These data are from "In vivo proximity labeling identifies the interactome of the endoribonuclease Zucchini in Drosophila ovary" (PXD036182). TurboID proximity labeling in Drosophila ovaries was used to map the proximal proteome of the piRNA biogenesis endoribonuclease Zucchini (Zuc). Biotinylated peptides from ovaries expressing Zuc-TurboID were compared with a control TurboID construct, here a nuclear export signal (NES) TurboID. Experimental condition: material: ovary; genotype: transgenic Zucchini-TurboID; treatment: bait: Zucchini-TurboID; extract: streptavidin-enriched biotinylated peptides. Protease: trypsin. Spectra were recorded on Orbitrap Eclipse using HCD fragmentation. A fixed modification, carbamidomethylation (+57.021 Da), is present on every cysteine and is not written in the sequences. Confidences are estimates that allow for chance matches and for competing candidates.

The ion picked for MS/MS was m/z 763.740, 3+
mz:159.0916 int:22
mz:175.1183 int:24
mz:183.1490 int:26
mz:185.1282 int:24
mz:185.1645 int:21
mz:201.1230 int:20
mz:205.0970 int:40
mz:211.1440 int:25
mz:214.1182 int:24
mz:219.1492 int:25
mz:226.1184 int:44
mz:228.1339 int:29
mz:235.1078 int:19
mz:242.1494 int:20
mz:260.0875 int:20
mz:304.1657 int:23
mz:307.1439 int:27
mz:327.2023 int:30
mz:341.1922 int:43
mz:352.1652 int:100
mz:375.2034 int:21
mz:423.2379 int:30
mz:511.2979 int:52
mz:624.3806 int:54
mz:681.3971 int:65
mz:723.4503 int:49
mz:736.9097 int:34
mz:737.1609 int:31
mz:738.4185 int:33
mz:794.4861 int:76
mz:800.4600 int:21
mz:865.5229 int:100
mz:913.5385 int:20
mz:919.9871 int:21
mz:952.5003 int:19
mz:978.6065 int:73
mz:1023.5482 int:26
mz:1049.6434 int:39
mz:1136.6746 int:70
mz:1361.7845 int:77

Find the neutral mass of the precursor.
Using (m/z − 1.00728) × 3, the mass is 2288.198 Da.

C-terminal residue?
Lysine, symbol K.

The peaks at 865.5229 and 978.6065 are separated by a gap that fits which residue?
For a gap of 113.0836, the match is leucine or isoleucine (L/I), with residue mass 113.0841.

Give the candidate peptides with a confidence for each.
FGFVAYENPQSALAAVIGLHGK (high)

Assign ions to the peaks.
int(AL) at 185.13; b2 at 205.10; int(PQ) at 226.12; int(AY) at 235.11; int(AAV) at 242.15; int(GFV) at 304.17; int(ALAA) at 327.20; y3 at 341.19; b3 at 352.17; int(GFVA) at 375.20; y5 at 511.30; y6 at 624.38; y14++ at 681.40; y7 at 723.45; y15++ at 738.42; y8 at 794.49; y9 at 865.52; y18++ at 919.99; y10 at 978.61; y11 at 1049.64; y12 at 1136.67; y14 at 1361.78

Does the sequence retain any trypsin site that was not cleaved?
Count: 0.

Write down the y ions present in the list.
y3, y5, y6, y7, y8, y9, y10, y11, y12, y14, y15 and y18.